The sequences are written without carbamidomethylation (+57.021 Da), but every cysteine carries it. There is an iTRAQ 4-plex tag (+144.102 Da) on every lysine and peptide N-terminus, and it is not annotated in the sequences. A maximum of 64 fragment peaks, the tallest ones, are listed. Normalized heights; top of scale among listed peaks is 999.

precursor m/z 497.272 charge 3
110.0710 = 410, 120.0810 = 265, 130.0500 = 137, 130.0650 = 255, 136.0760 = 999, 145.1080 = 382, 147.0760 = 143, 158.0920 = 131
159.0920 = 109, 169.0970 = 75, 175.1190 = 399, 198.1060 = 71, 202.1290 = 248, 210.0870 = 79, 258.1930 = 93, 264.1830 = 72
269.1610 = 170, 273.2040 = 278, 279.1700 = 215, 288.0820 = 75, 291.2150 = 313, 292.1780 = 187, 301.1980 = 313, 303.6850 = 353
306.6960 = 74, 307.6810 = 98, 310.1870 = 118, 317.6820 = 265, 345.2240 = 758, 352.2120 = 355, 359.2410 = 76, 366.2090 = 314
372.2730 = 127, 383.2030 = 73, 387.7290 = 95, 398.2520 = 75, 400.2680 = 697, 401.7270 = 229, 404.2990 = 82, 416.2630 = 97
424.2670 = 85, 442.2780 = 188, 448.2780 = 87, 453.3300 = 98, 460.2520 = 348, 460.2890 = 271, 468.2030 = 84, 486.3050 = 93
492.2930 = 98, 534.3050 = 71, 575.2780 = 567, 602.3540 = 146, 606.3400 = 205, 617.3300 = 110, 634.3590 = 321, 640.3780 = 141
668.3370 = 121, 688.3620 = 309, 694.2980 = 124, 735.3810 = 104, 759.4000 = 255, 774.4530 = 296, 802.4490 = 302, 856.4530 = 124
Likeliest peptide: RFWPAIDDGLR - 0.99
PTMs: only the fixed ones
Formula: C66[13C]3H104N19[15N]O17
Calculated monoisotopic mass: 1488.7959 Da
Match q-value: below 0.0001
Protein match: 5'-3' exonuclease PLD3 (Pld3, O35405)
Measured neutral mass: 1488.794 Da
Order taken from the database: R1-F2, G9-L10
Labelled peaks: 175.1190 = y1; 345.2240 = y3; 460.2520 = y4; 575.2780 = y5; 688.3620 = y6; 759.4000 = y7; 856.4530 = y8; 448.2780 = b2; 634.3590 = b3; 317.6820 = b3 2+; 366.2090 = b4 2+; 802.4490 = b5; 401.7270 = b5 2+; 158.0920 = y1-NH3; 617.3300 = b3-NH3; 774.4530 = a5; 288.0820 = internal DDG; 120.0810 = F immonium; 159.0920 = W immonium; 145.1080 = tag ion

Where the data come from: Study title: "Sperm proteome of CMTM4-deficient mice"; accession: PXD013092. The sample originates from Mus musculus. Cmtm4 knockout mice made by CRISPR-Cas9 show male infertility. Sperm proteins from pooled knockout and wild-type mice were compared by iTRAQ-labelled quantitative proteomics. The digestion used trypsin. MS/MS acquired on Q Exactive.